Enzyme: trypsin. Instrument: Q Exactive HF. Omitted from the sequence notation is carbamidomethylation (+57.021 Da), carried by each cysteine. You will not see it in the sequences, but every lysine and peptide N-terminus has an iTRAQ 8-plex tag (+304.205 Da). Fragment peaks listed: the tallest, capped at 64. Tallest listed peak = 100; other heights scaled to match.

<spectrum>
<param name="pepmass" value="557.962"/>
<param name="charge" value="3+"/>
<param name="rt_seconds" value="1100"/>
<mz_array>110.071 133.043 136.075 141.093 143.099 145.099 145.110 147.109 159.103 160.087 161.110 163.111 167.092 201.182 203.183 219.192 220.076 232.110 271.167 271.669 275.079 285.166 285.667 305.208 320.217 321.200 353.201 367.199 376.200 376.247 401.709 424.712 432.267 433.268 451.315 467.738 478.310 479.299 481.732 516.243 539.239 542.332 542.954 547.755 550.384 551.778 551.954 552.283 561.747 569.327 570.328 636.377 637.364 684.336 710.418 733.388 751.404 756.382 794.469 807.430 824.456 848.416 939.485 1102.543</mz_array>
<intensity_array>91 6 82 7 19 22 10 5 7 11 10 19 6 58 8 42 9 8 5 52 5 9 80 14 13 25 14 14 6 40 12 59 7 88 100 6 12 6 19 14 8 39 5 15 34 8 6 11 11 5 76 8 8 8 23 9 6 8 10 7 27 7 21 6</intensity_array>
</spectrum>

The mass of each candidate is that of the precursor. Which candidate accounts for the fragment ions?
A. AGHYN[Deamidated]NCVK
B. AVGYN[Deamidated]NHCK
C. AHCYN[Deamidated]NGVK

Choose A, AGHYN[Deamidated]NCVK.

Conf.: very high
Peak annotations: {"y1": 451.315, "imm H": 110.071, "b2": 433.268, "imm Y": 136.075, "b3++": 285.667, "b3": 570.328, "b5++": 424.712, "b1": 376.247, "a3": 542.332, "y2": 550.384, "y4": 824.456, "y3": 710.418, "y5": 939.485, "b6++": 481.732, "b4++": 367.199, "whole tag": 305.208, "b7++": 561.747, "parent-NH3+++": 552.283, "b4": 733.388, "y6++": 551.778, "b5": 848.416, "y4-NH3": 807.430, "imm C(cam)": 133.043, "parent-H2O+++": 551.954, "y6": 1102.543, "int NC": 275.079}